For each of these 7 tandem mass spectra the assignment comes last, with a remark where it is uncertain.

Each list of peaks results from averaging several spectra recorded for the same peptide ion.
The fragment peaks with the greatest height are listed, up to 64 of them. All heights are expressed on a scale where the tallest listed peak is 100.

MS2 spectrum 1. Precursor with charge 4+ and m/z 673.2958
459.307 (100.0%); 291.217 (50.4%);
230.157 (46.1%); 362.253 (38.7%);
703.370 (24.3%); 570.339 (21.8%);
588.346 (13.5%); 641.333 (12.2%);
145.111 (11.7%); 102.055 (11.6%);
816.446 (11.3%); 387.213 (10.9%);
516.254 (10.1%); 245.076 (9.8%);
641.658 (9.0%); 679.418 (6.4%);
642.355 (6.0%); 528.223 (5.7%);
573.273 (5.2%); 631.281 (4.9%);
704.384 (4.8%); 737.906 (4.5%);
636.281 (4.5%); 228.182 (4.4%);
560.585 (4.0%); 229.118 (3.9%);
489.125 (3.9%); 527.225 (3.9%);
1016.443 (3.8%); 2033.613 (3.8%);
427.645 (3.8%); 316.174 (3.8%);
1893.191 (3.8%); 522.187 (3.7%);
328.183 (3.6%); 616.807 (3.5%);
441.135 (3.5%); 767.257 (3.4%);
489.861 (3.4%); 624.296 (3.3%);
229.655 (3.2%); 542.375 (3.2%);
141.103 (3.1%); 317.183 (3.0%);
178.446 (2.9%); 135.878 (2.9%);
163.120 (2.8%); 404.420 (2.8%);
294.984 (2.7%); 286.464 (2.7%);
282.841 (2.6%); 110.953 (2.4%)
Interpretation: [+144.1021]-GS[+79.9663]AEGS[+79.9663]S[+79.9663]DEEGK[+144.1021]LVIDEPAK[+144.1021] (strong)
Explained intensity: 69%
Assigned peaks: 291.217 y1, 362.253 y2, 459.307 y3, 230.157 y3++, 588.346 y4, 703.370 y5, 816.446 y6, 679.418 y10++, 570.339 y4-H2O, 229.118 internal-ID, 245.076 internal-DE, 328.183 internal-VID, 542.375 internal-GK[+144.1021]LV, 102.055 imm(E), 145.111 whole tag, 704.384 y5 13C

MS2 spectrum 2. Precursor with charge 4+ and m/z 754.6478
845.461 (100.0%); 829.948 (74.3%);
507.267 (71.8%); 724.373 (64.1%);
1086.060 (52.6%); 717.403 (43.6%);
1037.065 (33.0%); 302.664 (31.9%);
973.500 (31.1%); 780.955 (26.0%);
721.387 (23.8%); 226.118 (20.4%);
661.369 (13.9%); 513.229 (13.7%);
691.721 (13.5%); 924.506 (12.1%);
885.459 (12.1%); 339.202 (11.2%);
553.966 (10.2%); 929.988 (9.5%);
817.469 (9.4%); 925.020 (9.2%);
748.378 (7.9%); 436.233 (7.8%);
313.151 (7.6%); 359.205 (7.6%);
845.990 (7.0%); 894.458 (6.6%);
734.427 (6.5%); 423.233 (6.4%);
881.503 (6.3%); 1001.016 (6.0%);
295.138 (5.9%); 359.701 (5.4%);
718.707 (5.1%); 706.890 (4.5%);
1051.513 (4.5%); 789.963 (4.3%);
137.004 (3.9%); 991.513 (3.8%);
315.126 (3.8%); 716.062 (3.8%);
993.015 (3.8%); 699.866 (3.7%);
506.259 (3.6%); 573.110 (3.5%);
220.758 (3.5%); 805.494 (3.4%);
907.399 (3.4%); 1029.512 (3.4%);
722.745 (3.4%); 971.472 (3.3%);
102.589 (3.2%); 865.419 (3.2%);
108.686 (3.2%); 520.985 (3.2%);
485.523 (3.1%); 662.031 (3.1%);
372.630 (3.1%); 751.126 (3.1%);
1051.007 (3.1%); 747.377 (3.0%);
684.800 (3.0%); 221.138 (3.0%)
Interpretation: [+144.1021]-SGFAPLQPQSAEPPPRPK[+144.1021]T[+79.9663]PEIFR (strong)
Explained intensity: 72%
Assigned peaks: 661.369 y5, 829.948 y12++, 894.458 y13++, 929.988 y14++, 973.500 y15++, 1086.060 y17++, 724.373 y17+++, 436.233 b3, 507.267 b4, 717.403 b6, 845.461 b7, 780.955 y12-H3PO4++, 885.459 y13-H2O++, 1037.065 y17-H3PO4++, 924.506 b8-H2O, 817.469 a7, 226.118 internal-QP, 295.138 internal-PQS-H2O, 313.151 internal-PQS, 339.202 internal-PLQ, 513.229 internal-PQSAE

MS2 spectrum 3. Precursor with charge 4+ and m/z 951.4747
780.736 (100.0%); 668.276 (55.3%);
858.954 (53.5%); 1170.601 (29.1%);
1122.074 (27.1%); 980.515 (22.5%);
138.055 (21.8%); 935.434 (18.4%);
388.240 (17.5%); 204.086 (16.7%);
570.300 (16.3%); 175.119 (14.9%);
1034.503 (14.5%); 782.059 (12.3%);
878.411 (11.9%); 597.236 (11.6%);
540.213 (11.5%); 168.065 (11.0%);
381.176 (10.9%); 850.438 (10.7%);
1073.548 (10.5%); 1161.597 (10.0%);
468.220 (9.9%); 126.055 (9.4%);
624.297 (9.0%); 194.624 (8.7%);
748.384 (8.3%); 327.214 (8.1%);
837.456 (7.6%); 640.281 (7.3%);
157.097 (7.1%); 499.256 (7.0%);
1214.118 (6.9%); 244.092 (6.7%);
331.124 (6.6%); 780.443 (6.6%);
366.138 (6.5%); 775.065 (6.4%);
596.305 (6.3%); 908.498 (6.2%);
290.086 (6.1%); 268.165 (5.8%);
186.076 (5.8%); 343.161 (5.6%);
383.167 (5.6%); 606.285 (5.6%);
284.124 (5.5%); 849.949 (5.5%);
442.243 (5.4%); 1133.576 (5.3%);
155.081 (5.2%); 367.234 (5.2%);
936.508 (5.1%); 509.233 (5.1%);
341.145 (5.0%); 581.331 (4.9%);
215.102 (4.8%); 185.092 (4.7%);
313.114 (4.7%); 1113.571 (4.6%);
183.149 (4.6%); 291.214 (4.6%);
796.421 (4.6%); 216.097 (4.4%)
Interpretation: [+144.1021]-S[+79.9663]LDGAPIGVVDQSPPGEGSVPGPGVISYTTIQDGRR (strong)
Explained intensity: 77%
Assigned peaks: 175.119 y1, 388.240 y3, 194.624 y3++, 858.954 y16++, 980.515 y19++, 1073.548 y21++, 1122.074 y22++, 748.384 y22+++, 1170.601 y23++, 780.736 y23+++, 1214.118 y24++, 540.213 b3, 597.236 b4, 668.276 b5, 878.411 b7, 935.434 b8, 1034.503 b9, 1133.576 b10, 849.949 y16-H2O++, 850.438 y16-NH3++, 1161.597 y23-H2O++, 327.214 b2-H3PO4, 442.243 b3-H3PO4, 570.300 b5-H3PO4, 780.443 b7-H3PO4, 837.456 b8-H3PO4, 640.281 a5, 155.081 internal-PG, 157.097 internal-GV, 185.092 internal-SP, 215.102 internal-VD, 216.097 internal-QS, 244.092 internal-DQ, 268.165 internal-PIG, 284.124 internal-PGE, 313.114 internal-DQS-H2O, 331.124 internal-DQS, 341.145 internal-DGAP, 343.161 internal-VDQ, 367.234 internal-PIGV, 381.176 internal-PPGE, 581.331 internal-PIGVVD

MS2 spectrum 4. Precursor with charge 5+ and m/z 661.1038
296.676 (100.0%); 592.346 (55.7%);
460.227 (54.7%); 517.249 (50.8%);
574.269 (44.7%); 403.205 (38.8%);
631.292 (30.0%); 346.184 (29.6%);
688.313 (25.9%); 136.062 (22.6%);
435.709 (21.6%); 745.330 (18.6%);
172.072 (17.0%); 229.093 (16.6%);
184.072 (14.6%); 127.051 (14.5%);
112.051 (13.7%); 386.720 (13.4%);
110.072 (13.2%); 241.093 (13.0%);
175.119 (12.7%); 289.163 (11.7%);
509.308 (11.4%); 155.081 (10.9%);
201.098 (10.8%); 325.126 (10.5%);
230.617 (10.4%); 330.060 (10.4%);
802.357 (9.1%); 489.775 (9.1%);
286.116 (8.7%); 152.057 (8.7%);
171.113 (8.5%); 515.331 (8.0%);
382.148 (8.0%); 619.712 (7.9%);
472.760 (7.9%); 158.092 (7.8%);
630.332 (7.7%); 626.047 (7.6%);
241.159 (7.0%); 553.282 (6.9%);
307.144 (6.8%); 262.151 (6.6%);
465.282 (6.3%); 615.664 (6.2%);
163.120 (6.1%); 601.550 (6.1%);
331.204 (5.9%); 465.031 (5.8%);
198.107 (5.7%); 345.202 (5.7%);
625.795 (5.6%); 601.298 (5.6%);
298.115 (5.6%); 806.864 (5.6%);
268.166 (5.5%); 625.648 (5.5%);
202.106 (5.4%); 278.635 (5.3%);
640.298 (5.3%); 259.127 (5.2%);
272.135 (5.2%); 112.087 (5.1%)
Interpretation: [+144.1021]-RAHT[+79.9663]PTPGIYM[+15.9949]GRPTHSGGGGGGGGGGGGGGGGGGR (strong)
Explained intensity: 68%
Assigned peaks: 175.119 y1, 289.163 y3, 346.184 y4, 403.205 y5, 202.106 y5++, 460.227 y6, 230.617 y6++, 517.249 y7, 259.127 y7++, 574.269 y8, 631.292 y9, 688.313 y10, 745.330 y11, 802.357 y12, 509.308 b3, 158.092 y1-NH3, 272.135 y3-NH3, 592.346 b4-H3PO4, 296.676 b4-H3PO4++, 345.202 b5-H3PO4++, 435.709 b6-H2O++, 472.760 b8-H3PO4++, 155.081 internal-PG, 171.113 internal-GI, 172.072 internal-GGG, 229.093 internal-GGGG, 268.166 internal-PGI, 110.072 imm(H), 112.087 imm(R-NH3)

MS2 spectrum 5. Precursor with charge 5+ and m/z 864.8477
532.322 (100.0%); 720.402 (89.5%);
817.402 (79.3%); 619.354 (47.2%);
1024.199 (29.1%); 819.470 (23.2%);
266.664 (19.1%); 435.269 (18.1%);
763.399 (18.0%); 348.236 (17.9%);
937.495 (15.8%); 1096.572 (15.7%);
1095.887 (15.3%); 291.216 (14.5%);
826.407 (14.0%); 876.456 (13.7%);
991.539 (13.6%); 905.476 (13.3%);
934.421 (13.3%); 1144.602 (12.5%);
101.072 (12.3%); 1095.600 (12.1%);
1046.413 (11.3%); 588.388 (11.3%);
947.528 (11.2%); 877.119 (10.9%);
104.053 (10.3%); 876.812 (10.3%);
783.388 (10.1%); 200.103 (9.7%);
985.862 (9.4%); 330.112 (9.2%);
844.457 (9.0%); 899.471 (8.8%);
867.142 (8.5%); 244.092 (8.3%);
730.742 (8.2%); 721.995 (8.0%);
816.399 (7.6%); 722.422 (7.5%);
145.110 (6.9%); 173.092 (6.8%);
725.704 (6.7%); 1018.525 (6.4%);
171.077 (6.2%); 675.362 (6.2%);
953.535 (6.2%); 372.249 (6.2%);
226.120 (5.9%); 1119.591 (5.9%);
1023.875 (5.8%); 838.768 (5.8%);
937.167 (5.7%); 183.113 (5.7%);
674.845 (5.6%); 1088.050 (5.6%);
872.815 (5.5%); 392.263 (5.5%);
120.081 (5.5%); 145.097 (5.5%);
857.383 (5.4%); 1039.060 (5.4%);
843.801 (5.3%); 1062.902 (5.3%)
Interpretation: [+144.1021]-RAPSVANIGSHC[+57.0215]DLS[+79.9663]LK[+144.1021]IPEISIQDMTAQVTSPSGK[+144.1021] (moderate) / [+144.1021]-RAPSVANIGS[+79.9663]HC[+57.0215]DLSLK[+144.1021]IPEISIQDMTAQVTSPSGK[+144.1021] (very weak)
The peaks do not settle the modification site.
Assigned peaks under the best match: 291.216 y1, 348.236 y2, 435.269 y3, 532.322 y4, 266.664 y4++, 619.354 y5, 720.402 y6, 819.470 y7, 947.528 y8, 372.249 b2, 1088.050 b17++, 725.704 b17+++, 1144.602 b18++, 763.399 b18+++, 838.768 b20+++, 876.456 b21+++, 905.476 b22+++, 985.862 b24+++, 1024.199 b25+++, 1039.060 b17-H3PO4++, 1095.600 b18-H3PO4++, 145.097 internal-TA-CO, 173.092 internal-TA, 200.103 internal-AQ, 244.092 internal-QD, 101.072 imm(Q), 104.053 imm(M), 145.110 whole tag

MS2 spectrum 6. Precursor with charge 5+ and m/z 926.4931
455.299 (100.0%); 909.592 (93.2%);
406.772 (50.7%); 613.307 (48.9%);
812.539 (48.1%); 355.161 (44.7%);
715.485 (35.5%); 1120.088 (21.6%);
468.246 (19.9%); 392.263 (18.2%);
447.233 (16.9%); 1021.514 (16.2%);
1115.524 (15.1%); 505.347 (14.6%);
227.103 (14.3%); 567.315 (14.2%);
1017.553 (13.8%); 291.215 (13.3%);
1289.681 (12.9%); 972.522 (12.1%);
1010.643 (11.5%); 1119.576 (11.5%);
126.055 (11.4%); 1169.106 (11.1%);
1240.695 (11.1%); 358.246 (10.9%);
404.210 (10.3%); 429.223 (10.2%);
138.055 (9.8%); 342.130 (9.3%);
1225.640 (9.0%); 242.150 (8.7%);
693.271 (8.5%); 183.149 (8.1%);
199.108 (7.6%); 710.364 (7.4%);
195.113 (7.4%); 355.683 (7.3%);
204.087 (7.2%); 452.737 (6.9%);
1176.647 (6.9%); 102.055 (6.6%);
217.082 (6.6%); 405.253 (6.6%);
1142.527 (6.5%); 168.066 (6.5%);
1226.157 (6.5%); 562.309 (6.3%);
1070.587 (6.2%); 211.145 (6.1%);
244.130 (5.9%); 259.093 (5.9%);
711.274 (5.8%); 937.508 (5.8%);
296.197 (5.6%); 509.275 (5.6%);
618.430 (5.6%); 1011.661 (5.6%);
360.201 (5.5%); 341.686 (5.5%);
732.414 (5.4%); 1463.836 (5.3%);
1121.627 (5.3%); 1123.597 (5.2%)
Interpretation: [+144.1021]-SQSPS[+79.9663]PPPLPEDLEK[+144.1021]APVVLQPEQIVSEEETPPPLLTK[+144.1021] (moderate) / [+144.1021]-SQS[+79.9663]PSPPPLPEDLEK[+144.1021]APVVLQPEQIVSEEETPPPLLTK[+144.1021] (very weak)
The peaks do not settle the modification site.
Assigned peaks under the best match: 291.215 y1, 392.263 y2, 505.347 y3, 618.430 y4, 715.485 y5, 358.246 y5++, 812.539 y6, 406.772 y6++, 909.592 y7, 455.299 y7++, 1010.643 y8, 360.201 b2, 447.233 b3, 1115.524 b9, 1021.514 b16++, 1119.576 b18++, 1169.106 b19++, 1225.640 b20++, 1289.681 b21++, 429.223 b3-H2O, 613.307 b5-H3PO4, 693.271 b5-H2O, 710.364 b6-H3PO4, 1017.553 b9-H3PO4, 972.522 b16-H3PO4++, 1070.587 b18-H3PO4++, 1176.647 b20-H3PO4++, 1240.695 b21-H3PO4++, 183.149 internal-PL-CO, 195.113 internal-PP, 199.108 internal-TP, 211.145 internal-PL, 217.082 internal-SE, 227.103 internal-PE, 242.150 internal-LQ, 259.093 internal-EE, 296.197 internal-PVV, 342.130 internal-PED, 355.161 internal-QPE, 405.253 internal-PPPL, 468.246 internal-LQPE, 567.315 internal-PEQIV, 102.055 imm(E), 1011.661 y8 13C, 1120.088 b18++ 13C, 1226.157 b20++ 13C

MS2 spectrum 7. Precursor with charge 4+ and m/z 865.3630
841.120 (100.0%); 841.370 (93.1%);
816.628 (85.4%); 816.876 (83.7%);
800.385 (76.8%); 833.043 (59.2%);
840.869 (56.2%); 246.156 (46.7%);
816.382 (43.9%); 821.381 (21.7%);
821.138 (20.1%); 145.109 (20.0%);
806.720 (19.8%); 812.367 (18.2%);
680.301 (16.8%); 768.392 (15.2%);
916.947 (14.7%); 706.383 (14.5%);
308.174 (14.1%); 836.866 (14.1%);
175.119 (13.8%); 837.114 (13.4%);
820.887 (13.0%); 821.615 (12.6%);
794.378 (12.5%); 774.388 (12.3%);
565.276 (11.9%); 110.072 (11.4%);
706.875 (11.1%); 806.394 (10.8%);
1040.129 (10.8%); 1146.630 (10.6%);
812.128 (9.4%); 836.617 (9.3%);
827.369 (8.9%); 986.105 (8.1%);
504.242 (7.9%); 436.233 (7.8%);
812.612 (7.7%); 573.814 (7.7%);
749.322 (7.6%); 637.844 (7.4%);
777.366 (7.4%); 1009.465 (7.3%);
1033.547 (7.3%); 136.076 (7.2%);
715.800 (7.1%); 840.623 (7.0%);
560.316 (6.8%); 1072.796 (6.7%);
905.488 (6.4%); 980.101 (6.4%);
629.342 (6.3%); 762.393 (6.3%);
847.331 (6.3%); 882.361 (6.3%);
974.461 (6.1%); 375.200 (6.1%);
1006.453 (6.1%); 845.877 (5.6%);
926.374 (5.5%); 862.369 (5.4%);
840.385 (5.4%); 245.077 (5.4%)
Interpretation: [+144.1021]-YQEDS[+79.9663]DPERS[+79.9663]DYEEHQLQK[+144.1021]EEEAR (strong) / [+144.1021]-YQEDSDPERS[+79.9663]DY[+79.9663]EEHQLQK[+144.1021]EEEAR (very weak)
The peaks do not settle the modification site.
Explained intensity: 48%
Assigned peaks under the best match: 175.119 y1, 246.156 y2, 375.200 y3, 504.242 y4, 905.488 y6, 1033.547 y7, 1146.630 y8, 573.814 y8++, 637.844 y9++, 706.383 y10++, 916.947 y13++, 974.461 y14++, 833.043 y18+++, 308.174 b1, 436.233 b2, 565.276 b3, 680.301 b4, 629.342 y9-NH3++, 762.393 y11-NH3++, 749.322 b5-H3PO4, 840.869 precursor-H3PO4++++, 110.072 imm(H), 136.076 imm(Y), 145.109 whole tag, 706.875 y10++ 13C, 841.120 precursor-H3PO4++++ 13C, 841.370 precursor-H3PO4++++ 13C2

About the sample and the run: This sample is of Mus musculus origin. MS/MS fragmentation: HCD.